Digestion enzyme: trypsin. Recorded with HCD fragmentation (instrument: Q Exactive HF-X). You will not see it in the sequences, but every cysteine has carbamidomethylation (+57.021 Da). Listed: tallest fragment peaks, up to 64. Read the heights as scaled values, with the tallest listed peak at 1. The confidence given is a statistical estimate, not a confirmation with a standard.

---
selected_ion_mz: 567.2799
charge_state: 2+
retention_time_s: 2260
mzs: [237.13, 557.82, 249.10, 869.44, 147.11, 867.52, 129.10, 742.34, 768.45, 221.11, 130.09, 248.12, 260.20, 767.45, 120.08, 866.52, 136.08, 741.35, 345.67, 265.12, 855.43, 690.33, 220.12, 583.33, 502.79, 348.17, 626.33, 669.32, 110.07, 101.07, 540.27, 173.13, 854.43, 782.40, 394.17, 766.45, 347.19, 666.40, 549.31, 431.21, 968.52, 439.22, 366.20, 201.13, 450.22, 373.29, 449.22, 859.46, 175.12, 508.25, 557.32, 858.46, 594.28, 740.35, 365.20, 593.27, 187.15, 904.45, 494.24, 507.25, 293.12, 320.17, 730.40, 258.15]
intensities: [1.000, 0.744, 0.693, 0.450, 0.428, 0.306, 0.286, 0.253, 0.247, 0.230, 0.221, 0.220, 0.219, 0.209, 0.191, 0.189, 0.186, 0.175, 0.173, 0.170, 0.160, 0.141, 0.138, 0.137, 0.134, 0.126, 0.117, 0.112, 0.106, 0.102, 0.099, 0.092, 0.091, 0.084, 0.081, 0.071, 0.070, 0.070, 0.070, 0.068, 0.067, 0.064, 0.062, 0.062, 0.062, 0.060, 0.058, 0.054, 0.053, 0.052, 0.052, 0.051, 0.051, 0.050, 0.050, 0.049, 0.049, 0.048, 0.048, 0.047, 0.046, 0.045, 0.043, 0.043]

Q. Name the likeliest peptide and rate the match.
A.
#1 TYSIETYEK (prob. 99%)

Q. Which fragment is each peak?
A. 129.10 (y1-H2O) | 130.09 (y1-NH3) | 136.08 (imm. Y) | 147.11 (y1) | 237.13 (a2) | 258.15 (y2-H2O) | 265.12 (b2) | 394.17 (int. ETY) | 439.22 (y3) | 507.25 (int. IETY) | 540.27 (y4) | 669.32 (y5) | 782.40 (y6) | 869.44 (y7)

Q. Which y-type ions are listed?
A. y1, y3, y4, y5, y6 and y7.